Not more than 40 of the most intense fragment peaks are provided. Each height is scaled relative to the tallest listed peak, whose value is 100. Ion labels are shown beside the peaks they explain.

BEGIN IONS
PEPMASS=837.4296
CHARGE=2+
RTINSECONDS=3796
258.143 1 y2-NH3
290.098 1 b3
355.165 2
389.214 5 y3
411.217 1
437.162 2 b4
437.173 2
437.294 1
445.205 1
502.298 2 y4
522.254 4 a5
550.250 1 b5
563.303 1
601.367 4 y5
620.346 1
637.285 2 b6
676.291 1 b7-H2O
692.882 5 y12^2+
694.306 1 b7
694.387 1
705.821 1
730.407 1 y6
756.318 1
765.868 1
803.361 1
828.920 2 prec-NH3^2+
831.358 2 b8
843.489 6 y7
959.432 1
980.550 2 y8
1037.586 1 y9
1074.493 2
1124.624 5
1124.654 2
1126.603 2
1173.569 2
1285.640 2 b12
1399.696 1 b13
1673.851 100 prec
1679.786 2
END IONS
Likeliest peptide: SSDFLSGHLEVLNQK (almost certain)
Mods: none | Formula: C73H116N20O25 | Error: +1.6 ppm | Intensity explained: 83% | Bonds covered: 11 of 14 | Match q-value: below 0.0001 | Source protein: Efflux transporter, outer membrane factor (OMF) lipoprotein, NodT family (SAMN05444388_104346, A0A1M5MXX9) | Position in protein: 281-295 | Stretches of unproven order: S1-D3, Q14-K15

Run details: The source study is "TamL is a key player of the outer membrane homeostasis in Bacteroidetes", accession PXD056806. Organism of origin: Flavobacterium johnsoniae. Conditions of this sample: medium: CYE medium. Proteins were subjected to digestion with trypsin. The instrument used was timsTOF Pro.